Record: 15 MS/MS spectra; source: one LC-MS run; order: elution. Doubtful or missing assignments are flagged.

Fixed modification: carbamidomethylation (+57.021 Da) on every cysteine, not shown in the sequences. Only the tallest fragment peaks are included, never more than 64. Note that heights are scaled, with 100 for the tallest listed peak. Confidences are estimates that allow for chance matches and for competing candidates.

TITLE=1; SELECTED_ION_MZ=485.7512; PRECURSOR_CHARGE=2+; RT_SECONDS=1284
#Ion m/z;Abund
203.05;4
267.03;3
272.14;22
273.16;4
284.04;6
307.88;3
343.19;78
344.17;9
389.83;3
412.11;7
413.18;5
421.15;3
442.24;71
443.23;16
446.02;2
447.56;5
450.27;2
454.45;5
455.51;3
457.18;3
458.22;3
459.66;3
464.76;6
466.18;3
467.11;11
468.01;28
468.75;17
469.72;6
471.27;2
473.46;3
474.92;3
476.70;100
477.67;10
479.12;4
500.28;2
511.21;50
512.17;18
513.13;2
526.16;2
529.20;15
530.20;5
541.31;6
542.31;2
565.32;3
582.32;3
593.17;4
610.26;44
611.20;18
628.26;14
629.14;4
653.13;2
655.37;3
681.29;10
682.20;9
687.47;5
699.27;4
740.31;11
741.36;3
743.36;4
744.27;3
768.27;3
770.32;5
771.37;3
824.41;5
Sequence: EADNVVAPR (98%)
Marked peaks: 272.14: y2, 343.19: y3, 412.11: b4-H2O, 442.24: y4, 443.23: y4 13C, 476.70: prec-H2O^2, 511.21: b5-H2O, 529.20: b5, 530.20: b5 13C, 541.31: y5, 542.31: y5 13C, 610.26: b6-H2O, 628.26: b6, 629.14: b6 13C, 655.37: y6, 681.29: b7-H2O, 699.27: b7, 770.32: y7, 771.37: y7 13C, 824.41: y8-NH3

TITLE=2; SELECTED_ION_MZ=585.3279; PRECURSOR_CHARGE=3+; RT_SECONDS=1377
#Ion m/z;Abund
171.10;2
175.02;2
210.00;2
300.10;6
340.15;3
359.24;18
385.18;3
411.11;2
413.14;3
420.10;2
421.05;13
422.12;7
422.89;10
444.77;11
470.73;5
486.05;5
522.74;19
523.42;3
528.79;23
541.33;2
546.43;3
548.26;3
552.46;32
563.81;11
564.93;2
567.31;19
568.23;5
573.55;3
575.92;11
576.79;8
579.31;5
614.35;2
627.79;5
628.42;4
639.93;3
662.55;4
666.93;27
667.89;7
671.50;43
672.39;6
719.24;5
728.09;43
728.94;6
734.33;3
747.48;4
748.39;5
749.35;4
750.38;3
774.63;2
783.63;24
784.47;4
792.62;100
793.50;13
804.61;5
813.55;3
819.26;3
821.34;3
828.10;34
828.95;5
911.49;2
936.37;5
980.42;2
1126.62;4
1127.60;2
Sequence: VAEISKPGETQKPLEK (99%)
Marked peaks: 171.10: b2, 300.10: b3, 413.14: b4, 522.74: y14-H2O^3, 528.79: y14^3, 552.46: y15^3, 563.81: y10^2, 614.35: y5, 627.79: y11^2, 628.42: b6, 671.50: y12^2, 728.09: y13^2, 783.63: y14-H2O^2, 792.62: y14^2, 804.61: b15^2, 828.10: y15^2, 911.49: b9, 1126.62: y10, 1127.60: y10 13C

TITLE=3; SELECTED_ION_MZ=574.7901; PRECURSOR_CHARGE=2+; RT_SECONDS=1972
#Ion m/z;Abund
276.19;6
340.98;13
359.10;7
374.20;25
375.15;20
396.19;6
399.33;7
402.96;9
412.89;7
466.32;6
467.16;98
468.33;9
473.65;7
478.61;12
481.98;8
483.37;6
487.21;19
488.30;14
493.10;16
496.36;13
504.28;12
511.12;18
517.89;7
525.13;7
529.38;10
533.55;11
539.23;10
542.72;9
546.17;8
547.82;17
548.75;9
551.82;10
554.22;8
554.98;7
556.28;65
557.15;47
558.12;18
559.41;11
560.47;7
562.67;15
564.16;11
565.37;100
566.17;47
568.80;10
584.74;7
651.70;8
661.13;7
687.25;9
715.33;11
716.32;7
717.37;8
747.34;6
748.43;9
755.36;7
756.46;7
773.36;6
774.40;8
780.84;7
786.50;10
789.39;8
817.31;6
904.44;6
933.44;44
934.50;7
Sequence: SQM[+15.9949]VQAELAR (65%); none of these (35%)
Marked peaks: 359.10: y3, 467.16: y8^2, 559.41: y5, 565.37: prec-H2O^2, 661.13: b6, 687.25: y6, 773.36: b7-NH3, 786.50: y7, 933.44: y8, 934.50: y8 13C

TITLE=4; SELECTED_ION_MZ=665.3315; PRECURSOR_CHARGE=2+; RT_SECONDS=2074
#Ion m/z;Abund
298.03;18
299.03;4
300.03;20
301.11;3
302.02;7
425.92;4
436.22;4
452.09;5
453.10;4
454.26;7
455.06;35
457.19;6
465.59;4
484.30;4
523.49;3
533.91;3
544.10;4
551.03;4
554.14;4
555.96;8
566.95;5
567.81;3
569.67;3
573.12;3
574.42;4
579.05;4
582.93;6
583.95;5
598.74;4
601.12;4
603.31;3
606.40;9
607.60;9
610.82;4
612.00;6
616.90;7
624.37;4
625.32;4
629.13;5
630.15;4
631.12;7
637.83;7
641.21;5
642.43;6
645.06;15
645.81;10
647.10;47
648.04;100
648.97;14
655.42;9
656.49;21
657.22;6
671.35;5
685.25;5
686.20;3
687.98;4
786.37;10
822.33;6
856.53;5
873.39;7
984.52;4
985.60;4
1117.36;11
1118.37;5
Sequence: VLDESDPDIQAK (75%); none of these (25%)
Marked peaks: 300.03: a3, 457.19: b4, 544.10: b5, 574.42: y5, 641.21: b6-H2O, 656.49: prec-H2O^2, 671.35: y6, 786.37: y7, 873.39: y8, 1117.36: y10, 1118.37: y10 13C

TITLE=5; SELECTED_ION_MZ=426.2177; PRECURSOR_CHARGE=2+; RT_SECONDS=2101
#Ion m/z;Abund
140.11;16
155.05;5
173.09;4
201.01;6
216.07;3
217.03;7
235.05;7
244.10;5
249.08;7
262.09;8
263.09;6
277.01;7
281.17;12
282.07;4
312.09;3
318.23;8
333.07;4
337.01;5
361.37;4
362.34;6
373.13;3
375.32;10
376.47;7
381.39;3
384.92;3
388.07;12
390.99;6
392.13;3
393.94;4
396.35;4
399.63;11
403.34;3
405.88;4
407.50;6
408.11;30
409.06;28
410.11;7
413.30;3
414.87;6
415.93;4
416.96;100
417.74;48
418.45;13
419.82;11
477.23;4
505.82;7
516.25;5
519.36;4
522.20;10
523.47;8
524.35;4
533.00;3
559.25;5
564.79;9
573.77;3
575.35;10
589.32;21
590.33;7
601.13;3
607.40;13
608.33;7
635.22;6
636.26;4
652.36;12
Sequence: no reliable match

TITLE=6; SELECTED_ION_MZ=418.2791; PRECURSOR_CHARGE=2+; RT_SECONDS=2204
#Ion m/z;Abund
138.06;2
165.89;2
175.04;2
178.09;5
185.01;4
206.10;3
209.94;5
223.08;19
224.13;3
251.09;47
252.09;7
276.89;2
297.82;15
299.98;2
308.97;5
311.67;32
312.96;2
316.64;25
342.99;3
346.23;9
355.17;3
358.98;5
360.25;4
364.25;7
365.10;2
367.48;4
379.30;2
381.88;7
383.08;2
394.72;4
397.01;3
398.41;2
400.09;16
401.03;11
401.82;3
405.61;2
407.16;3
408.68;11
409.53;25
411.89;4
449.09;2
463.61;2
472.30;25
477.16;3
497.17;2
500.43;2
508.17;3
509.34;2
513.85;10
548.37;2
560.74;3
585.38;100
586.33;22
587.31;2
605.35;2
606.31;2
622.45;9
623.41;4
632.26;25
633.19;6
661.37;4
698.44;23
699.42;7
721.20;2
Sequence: HLLLAIR (85%); none of these (15%)
Marked peaks: 175.04: y1, 223.08: a2, 251.09: b2, 346.23: b3-H2O, 364.25: b3, 365.10: b3 13C, 409.53: prec-H2O^2, 472.30: y4, 548.37: b5, 585.38: y5, 586.33: y5 13C, 661.37: b6, 698.44: y6, 699.42: y6 13C

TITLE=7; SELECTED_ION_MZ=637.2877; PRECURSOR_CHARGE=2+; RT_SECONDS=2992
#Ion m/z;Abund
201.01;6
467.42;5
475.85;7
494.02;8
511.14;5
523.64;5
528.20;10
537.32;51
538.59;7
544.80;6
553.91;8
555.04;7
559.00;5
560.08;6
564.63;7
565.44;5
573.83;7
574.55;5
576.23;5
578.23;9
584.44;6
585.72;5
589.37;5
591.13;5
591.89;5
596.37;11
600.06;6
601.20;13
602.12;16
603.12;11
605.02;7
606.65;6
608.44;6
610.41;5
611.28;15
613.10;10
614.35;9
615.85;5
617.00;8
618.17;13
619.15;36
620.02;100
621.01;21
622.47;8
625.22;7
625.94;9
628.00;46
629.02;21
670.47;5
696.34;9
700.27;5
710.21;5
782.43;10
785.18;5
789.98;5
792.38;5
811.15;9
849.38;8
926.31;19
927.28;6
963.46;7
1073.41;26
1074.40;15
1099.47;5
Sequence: SLFDDTQEYR (85%); none of these (15%)
Marked peaks: 201.01: b2, 528.20: y8-H2O^2, 537.32: y8^2, 578.23: b5, 628.00: prec-H2O^2, 696.34: y5, 926.31: y7, 927.28: y7 13C, 1073.41: y8, 1074.40: y8 13C, 1099.47: b9

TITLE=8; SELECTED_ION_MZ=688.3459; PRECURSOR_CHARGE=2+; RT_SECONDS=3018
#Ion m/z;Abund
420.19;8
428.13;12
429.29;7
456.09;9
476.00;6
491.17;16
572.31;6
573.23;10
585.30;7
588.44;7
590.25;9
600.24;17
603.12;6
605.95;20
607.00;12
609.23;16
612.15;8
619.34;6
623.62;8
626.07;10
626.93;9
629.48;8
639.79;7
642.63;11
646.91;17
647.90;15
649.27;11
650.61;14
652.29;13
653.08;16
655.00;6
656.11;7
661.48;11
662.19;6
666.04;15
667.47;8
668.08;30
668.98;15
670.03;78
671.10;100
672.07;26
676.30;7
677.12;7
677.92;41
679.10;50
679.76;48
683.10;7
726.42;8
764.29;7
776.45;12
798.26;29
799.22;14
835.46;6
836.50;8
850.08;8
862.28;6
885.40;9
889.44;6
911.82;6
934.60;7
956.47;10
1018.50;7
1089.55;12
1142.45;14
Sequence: SAQAEIDAVAWSK (98%)
Marked peaks: 420.19: y3, 491.17: y4, 573.23: y5-NH3, 590.25: y5, 600.24: b6, 609.23: y11^2, 679.10: prec-H2O^2, 776.45: y7, 885.40: b9, 889.44: y8, 956.47: b10, 1018.50: y9, 1089.55: y10, 1142.45: b11

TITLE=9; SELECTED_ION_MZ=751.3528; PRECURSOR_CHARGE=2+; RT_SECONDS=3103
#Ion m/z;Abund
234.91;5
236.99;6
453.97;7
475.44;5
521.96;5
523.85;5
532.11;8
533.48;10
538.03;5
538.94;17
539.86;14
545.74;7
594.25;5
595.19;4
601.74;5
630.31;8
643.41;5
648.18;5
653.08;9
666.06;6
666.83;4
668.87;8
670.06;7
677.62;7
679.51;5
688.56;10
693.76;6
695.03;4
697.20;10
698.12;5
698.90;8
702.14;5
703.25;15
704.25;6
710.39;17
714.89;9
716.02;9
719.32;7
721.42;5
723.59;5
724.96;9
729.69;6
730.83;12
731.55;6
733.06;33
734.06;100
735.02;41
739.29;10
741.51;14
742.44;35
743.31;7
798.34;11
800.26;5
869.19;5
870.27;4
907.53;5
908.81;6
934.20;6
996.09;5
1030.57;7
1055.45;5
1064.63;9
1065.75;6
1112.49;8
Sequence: no reliable match

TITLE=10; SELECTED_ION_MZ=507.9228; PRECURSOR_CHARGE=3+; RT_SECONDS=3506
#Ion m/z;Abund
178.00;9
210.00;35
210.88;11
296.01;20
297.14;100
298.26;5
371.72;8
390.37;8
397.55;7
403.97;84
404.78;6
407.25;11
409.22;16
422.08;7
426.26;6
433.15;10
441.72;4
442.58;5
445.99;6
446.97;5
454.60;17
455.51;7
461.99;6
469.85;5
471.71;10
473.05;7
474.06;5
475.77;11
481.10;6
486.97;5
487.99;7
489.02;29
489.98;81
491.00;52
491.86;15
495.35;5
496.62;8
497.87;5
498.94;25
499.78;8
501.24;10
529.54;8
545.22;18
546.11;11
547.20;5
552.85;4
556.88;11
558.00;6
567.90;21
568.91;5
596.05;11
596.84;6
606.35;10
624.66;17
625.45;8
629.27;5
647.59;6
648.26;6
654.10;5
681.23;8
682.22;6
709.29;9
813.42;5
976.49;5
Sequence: VDSNGVVAAYLEER (90%)
Marked peaks: 371.72: b8^2, 407.25: b9^2, 426.26: y7^2, 433.15: y3, 473.05: b5, 475.77: y8^2, 489.02: b10^2, 709.29: y5, 813.42: b9, 976.49: b10

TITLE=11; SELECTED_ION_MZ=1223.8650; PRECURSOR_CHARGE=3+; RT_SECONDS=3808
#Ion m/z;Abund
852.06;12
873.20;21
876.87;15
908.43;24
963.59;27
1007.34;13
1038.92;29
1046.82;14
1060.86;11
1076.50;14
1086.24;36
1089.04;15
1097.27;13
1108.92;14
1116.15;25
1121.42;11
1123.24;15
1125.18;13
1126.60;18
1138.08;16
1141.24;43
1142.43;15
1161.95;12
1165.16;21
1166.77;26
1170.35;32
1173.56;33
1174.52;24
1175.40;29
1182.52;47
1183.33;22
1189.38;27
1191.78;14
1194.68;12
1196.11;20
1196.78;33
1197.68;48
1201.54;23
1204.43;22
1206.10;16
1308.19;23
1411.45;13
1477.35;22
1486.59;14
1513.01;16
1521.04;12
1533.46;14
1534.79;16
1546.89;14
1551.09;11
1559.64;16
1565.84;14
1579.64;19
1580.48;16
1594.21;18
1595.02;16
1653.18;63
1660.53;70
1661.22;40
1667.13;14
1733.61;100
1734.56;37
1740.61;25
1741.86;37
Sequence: unknown

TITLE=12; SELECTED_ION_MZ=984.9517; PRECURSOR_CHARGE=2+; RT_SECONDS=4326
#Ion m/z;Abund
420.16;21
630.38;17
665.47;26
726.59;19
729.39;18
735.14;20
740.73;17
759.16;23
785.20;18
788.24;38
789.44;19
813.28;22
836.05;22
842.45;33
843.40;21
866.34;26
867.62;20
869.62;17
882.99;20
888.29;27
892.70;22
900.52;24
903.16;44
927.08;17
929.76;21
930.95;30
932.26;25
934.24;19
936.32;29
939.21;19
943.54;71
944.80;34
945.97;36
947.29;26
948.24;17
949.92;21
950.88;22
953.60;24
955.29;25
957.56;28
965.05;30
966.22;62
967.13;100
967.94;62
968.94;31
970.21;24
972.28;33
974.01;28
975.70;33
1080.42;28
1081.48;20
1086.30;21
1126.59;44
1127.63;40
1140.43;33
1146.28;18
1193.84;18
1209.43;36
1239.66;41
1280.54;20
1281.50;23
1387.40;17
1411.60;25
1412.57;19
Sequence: no reliable match

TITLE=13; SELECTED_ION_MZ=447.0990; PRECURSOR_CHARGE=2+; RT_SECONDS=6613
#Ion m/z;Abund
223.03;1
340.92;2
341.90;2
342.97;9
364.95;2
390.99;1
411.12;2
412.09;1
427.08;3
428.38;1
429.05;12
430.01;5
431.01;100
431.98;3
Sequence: no peptide assigned

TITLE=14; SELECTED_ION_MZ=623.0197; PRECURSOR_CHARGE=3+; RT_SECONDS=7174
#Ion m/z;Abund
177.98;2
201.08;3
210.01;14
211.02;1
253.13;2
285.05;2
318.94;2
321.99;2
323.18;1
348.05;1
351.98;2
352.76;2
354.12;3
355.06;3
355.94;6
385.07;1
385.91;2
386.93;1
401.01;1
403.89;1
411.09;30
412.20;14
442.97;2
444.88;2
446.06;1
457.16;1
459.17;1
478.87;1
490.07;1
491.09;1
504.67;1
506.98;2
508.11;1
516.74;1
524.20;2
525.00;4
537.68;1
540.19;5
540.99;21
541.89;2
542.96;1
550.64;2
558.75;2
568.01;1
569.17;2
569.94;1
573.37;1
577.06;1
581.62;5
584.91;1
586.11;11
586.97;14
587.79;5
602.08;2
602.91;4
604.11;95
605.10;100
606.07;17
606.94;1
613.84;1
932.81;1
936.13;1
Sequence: unidentified

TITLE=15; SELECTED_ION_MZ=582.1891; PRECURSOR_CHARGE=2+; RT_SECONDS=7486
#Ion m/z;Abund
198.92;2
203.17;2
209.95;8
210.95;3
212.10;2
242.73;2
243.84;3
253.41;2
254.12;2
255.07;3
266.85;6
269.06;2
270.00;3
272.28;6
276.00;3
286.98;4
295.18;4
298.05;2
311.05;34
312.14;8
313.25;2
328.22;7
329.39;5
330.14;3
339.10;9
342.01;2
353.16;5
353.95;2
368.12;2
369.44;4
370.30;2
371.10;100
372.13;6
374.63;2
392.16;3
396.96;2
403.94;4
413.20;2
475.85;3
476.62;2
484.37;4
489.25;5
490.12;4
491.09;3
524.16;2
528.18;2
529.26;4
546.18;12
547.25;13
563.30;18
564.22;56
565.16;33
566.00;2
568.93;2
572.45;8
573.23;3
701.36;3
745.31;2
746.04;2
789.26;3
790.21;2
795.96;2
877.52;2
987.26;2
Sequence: unassigned

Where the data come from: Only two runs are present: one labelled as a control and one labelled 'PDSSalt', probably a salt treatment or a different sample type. The digestion used trypsin. Ions fragmented via CID. Fragment masses are of low resolution, good to about 0.5 m/z.